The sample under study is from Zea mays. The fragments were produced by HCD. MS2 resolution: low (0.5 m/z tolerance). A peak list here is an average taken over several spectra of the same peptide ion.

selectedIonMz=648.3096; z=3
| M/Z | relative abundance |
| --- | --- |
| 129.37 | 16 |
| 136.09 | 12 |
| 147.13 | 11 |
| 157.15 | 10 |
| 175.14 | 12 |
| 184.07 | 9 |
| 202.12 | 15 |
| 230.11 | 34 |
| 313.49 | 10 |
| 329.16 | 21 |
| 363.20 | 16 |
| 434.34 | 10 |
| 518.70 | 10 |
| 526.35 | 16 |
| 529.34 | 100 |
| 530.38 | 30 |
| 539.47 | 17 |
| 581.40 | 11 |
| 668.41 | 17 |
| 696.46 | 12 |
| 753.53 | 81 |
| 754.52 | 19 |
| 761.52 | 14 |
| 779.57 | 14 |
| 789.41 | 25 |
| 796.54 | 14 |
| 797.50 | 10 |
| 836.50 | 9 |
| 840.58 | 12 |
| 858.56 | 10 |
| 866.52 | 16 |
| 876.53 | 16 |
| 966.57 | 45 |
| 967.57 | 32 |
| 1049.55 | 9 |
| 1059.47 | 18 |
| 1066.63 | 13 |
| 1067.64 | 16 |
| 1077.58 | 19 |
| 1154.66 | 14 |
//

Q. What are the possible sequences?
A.
#1 REENPYSNSIGGIYSEK, probability 99%

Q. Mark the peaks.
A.
529.34,b4
753.53,y7
530.38,b4 13C
789.41,b6
1077.58,b9
754.52,y7 13C
539.47,b9++
876.53,b7
1067.64,y10
526.35,y4
363.20,y3
866.52,y8
1154.66,y11
696.46,y6
136.09,immonium Y
147.13,y1
858.56,b7-H2O

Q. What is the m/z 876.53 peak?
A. It is b7 at m/z 876.53: the first 7 residues (REENPYS), charge 1+.

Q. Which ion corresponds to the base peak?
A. Ion: b4. m/z: 529.34. Corresponds to the first 4 residues (REEN), charge 1+.

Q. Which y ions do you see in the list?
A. y1, y3, y4, y6, y7, y8, y10 and y11.